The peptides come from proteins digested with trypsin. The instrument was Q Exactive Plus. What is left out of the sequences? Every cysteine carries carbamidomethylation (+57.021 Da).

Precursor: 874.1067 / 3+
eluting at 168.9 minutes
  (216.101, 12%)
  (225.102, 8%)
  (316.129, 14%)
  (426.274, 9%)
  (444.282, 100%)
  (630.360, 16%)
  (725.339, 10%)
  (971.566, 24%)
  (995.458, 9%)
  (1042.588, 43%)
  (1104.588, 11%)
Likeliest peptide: WEPPPSTDSIMSHIADLLWPSLK
Estimated confidence: 0.90
PTMs: none
Mass error: -2.3 ppm
Cleavages seen: 6 of 22
Measured neutral mass: 2619.298 Da
Residues whose order the peaks leave open: W1-E2, P4-I14, D16-L18, P20-K23
Explained peaks:
444.282 y4
630.360 y5
971.566 y8
1042.588 y9
1104.588 y20²⁺
316.129 b2
426.274 y4-H2O